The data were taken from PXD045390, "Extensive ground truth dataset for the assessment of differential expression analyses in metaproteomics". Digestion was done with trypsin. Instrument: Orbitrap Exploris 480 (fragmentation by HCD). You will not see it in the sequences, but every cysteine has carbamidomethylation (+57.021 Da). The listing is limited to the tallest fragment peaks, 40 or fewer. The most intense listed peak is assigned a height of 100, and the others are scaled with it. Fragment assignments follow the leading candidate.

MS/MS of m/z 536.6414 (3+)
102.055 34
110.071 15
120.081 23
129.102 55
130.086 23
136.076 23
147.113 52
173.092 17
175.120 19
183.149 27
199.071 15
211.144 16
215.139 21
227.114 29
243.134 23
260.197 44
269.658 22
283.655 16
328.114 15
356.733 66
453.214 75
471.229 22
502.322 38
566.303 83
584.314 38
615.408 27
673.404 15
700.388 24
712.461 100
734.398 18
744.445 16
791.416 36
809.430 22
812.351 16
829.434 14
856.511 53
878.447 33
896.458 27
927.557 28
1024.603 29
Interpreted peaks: 147.113 [y1 +K], 260.197 [y2 +L], 502.322 [y4 +LE], 615.408 [y5 +I], 712.461 [y6 +P], 356.733 [y6^2+], 856.511 [y8 +GS], 927.557 [y9 +A], 1024.603 [y10 +P], 471.229 [b4], 584.314 [b5 +I], 809.430 [b8 +PAG], 896.458 [b9 +S], 129.102 [y1-H2O], 130.086 [y1-NH3], 227.114 [b4-H2O^2+], 566.303 [b5-H2O], 283.655 [b5-H2O^2+], 734.398 [b7-H2O], 791.416 [b8-H2O], 878.447 [b9-H2O], 102.055 [a1], 173.092 [a2], 183.149 [internal-IP-CO], 211.144 [internal-IP], 215.139 [internal-LE-CO], 243.134 [internal-LE]
Shortlist:
1. EANRIPAGSPILELK | confident, 99%
Formula: C71H122N20O22 | Precursor error: -1.2 ppm | Explained intensity: 77% | Bonds covered: 10 of 14 | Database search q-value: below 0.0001